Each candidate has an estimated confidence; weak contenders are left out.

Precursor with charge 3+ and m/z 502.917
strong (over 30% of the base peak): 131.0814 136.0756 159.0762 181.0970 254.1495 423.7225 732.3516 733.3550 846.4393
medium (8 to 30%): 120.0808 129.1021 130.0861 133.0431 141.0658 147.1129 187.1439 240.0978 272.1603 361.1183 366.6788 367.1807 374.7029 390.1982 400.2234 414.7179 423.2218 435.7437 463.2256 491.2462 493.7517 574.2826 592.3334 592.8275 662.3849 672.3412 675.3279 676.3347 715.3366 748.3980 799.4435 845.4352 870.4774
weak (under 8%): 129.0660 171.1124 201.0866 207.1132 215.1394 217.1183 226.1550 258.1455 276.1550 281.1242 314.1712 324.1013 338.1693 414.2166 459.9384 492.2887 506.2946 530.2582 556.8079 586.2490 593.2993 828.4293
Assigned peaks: 129.1021 y1-H2O, 130.0861 y1-NH3, 133.0431 immonium C(cam), 136.0756 immonium Y, 147.1129 y1, 314.1712 internal-AEI, 324.1013 b2, 361.1183 internal-C(cam)AE, 400.2234 y7++, 435.7437 y8++, 492.2887 y9++, 506.2946 y4, 556.8079 y10++, 662.3849 y6, 672.3412 y12++, 799.4435 y7, 870.4774 y8
Sequence: YC(cam)AEIAHGVSSK(cam)K
P(correct): 70%

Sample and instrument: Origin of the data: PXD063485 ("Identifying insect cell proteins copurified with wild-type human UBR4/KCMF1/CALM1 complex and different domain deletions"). Organism of origin: Trichoplusia ni. Enzyme: trypsin. Fragmentation: HCD; instrument: Orbitrap Exploris 480.